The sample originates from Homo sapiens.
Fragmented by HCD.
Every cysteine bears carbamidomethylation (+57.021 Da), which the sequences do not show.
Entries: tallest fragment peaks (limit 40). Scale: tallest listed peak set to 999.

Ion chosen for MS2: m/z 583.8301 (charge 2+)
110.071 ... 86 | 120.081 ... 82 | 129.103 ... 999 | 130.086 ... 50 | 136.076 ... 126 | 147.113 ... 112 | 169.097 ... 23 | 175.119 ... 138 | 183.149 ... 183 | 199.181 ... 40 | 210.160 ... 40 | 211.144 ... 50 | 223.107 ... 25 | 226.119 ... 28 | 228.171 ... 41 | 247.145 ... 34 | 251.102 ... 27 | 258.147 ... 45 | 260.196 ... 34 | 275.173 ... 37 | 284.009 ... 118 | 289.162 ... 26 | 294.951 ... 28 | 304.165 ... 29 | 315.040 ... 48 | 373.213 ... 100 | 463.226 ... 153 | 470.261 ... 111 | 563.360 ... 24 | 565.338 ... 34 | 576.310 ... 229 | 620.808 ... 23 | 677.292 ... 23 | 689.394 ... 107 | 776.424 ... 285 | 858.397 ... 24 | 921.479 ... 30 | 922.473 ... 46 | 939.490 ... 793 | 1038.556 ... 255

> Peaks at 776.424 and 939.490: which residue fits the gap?
Subtraction gives 163.066, which matches the residue mass of tyrosine (Y) (163.063).

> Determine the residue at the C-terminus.
The residue is arginine (R).

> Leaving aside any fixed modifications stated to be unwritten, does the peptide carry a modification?
No, nothing to report.

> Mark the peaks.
{"y(1)": 175.119, "y(2)": 289.162, "y(4)": 463.226, "y(5)": 576.310, "y(6)": 689.394, "y(7)": 776.424, "y(8)": 939.490, "y(9)": 1038.556, "b(2)": 228.171, "y(8)-18": 921.479, "b(2)-18": 210.160, "b(2)-17": 211.144, "int. YS-28": 223.107, "int. YS": 251.102, "imm Y": 136.076}

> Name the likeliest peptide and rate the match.
KVYSLLSSNR
Conf.: almost certain

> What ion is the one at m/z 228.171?
You are looking at b(2) at m/z 228.171, which corresponds to the first 2 residues (KV), charge 1+.

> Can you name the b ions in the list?
b2.

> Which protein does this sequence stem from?
Kelch-like protein 22 (KLHL22, Q53GT1), residues 195 to 204.

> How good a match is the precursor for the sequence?
Referenced to the computed m/z of 583.8300, the error is +0.1 ppm.